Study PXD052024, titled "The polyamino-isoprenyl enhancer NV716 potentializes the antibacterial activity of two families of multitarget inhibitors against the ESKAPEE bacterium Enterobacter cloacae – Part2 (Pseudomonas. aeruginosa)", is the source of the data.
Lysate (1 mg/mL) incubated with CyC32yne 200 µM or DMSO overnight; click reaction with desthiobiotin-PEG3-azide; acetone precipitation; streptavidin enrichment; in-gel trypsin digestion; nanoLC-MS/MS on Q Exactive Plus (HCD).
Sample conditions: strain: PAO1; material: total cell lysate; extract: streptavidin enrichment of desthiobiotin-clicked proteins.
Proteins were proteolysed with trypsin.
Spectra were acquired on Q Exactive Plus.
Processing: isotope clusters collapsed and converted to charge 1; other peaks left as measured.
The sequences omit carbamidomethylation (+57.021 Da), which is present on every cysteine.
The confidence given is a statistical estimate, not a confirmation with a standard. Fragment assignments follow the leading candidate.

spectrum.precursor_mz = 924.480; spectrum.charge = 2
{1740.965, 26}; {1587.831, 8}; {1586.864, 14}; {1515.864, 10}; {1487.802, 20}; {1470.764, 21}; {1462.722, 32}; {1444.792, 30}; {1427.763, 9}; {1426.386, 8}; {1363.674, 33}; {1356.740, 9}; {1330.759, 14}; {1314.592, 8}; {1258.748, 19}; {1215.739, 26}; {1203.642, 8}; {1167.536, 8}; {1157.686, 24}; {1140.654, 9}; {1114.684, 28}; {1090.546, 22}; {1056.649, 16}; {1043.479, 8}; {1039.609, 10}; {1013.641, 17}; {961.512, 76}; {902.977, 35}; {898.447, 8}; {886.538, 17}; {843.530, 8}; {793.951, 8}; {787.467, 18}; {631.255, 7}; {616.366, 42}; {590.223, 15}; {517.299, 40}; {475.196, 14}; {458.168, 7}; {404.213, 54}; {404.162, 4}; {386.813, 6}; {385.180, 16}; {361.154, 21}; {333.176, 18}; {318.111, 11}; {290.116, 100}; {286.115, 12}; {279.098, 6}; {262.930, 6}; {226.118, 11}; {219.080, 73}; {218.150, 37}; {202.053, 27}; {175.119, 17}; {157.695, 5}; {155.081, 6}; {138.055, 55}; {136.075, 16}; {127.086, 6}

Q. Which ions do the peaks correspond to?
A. b2-64 155.08, y2 218.15, b2 219.08, b3-64 226.12, b3 290.12, y3 333.18, b4 361.15, M[Oxidation]AAN internal 404.16, y4 404.21, b5-17 458.17, b5 475.20, y5 517.30, b6 590.22, y6 616.37, y7 787.47, y8 886.54, y10-17 1039.61, b11-18 1043.48, y10 1056.65, y11-17 1140.65, y11 1157.69, y12 1258.75, y13-17 1356.74, y14-17 1470.76, y14 1487.80

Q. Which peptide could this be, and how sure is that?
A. AM[Oxidation]AANDTTGLVK[Carbamyl]VIADAK (prob. 90%)

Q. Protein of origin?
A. Dihydrolipoyl dehydrogenase (lpdG, Q9I3D1), residues 393 to 410.

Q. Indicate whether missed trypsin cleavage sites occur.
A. Missed sites: 0.

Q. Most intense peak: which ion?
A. The identity of the m/z 290.116 peak is b3: the first 3 residues (AMA), charge 1+.

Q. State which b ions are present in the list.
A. b2, b3, b4, b5 and b6.